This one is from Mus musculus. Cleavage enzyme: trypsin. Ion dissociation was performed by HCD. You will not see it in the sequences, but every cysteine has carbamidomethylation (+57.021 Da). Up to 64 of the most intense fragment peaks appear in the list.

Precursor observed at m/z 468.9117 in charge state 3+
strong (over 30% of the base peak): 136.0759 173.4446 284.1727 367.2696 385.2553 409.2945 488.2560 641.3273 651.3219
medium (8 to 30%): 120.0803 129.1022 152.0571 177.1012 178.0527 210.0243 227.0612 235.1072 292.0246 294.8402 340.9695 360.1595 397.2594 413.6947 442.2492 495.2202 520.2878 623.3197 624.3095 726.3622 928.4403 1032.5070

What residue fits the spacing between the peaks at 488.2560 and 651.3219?
Difference 163.0659, in line with tyrosine (Y) (residue mass 163.0633).

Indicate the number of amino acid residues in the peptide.
A total of 11 residues.

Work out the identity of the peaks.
{"y2": 284.1727, "y3": 397.2594, "y5": 641.3273, "y8": 1032.5070, "b4": 488.2560, "b5": 651.3219, "y1-H2O": 129.1022, "y5-H2O": 623.3197, "y5-NH3": 624.3095, "internal LMD": 360.1595, "internal DELH": 495.2202, "immonium Y": 136.0759}

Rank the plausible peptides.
{"KLMDYIDELHK": 0.99}

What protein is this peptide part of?
Leucine-rich repeat and coiled-coil domain-containing protein 1 (Lrrcc1, Q69ZB0), residues 440 to 450.

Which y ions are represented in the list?
y2, y3, y5 and y8.

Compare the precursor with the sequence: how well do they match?
Since the calculated m/z is 468.9112, the error works out to +1.0 ppm.

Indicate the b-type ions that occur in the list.
b4 and b5.